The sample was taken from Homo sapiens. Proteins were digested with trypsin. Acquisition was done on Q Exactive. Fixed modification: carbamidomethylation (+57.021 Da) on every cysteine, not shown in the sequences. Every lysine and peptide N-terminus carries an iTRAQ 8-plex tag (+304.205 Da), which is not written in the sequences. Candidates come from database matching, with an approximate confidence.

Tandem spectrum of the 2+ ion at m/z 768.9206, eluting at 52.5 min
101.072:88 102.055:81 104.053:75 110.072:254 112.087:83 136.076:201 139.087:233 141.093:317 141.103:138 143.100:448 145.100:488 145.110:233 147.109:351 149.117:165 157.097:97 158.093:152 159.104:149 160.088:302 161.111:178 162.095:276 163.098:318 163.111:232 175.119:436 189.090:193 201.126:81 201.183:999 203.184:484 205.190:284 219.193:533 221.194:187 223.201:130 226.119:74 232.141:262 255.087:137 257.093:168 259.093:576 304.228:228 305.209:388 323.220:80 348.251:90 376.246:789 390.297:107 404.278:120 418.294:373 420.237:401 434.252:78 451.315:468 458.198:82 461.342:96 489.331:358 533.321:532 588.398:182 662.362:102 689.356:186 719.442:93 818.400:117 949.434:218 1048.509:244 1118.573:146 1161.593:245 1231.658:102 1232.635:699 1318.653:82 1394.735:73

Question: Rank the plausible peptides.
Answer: ALVMETLNEGR - 99%

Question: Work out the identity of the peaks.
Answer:
* 376.246 = b1
* 175.119 = y1
* 489.331 = b2
* 232.141 = y2
* 1161.593 = y10
* 1048.509 = y9
* 949.434 = y8
* 689.356 = y6
* 588.398 = b3
* 158.093 = y1-17
* 818.400 = y7
* 461.342 = a2
* 719.442 = b4
* 348.251 = a1
* 112.087 = Imm-R-17
* 458.198 = y4-17
* 102.055 = Imm-E
* 104.053 = Imm-M

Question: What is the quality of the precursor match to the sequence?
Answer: The deviation from the calculated m/z of 768.9215 is -1.2 ppm.

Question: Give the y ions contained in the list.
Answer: y1, y2, y6, y7, y8, y9 and y10.